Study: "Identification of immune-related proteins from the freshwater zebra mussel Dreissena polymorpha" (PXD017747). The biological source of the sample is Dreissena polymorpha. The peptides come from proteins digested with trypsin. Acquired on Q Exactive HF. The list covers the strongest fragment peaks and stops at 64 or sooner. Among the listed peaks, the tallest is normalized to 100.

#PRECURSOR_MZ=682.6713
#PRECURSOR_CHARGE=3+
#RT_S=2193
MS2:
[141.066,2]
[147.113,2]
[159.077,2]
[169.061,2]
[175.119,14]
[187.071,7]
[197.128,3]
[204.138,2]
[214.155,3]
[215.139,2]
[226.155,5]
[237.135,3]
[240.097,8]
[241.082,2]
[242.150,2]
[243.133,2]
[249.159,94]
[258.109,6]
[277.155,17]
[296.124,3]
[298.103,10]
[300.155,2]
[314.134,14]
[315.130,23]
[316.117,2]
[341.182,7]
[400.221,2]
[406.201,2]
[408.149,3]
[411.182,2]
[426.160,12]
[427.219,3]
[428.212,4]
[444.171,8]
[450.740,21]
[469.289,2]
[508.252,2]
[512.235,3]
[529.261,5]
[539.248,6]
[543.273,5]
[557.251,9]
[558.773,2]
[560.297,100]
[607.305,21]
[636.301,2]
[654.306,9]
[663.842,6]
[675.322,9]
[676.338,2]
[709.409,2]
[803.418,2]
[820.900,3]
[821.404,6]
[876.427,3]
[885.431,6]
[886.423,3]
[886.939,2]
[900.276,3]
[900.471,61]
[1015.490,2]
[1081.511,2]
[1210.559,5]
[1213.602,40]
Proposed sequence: YIEGEQLPTDPKDPC(cam)KR [0.99]
Mods: carbamidomethylation on C15 | Formula: C88H140N24O30S | Precursor error: +1.6 ppm | Bonds covered: 11 of 16 | Protein: Kielin/chordin-like protein (DPMN_076864, A0A9D4BNS7) | Precursor neutral mass: 2044.992 Da | Order not shown by the fragments: Y1-I2, G4-Q6, P14-K16
Peak annotations:
mz,ion
175.119,y1 +R
560.297,y4 +PC(cam)K
675.322,y5 +D
803.418,y6 +K
900.471,y7 +P
450.740,y7^2+
1015.490,y8 +D
508.252,y8^2+
558.773,y9^2+ +T
1213.602,y10 +P
607.305,y10^2+
663.842,y11^2+ +L
820.900,y14^2+ +GEQ
885.431,y15^2+ +E
277.155,b2 +YI
406.201,b3 +E
543.273,y4-17
876.427,y15-18^2+
249.159,a2
159.077,int(EG-28)
169.061,int(EG-18)
187.071,int(EG)
214.155,int(QL-28)
215.139,int(IE-28)
226.155,int(PK)
240.097,int(EQ-18)
242.150,int(QL)
243.133,int(IE)
258.109,int(EQ)
296.124,int(PTD-18)
300.155,int(IEG)
314.134,int(PTD)
315.130,int(GEQ)
341.182,int(DPK)
427.219,int(LPTD)
428.212,int(GEQL)
444.171,int(EGEQ)
654.306,int(PTDPKD)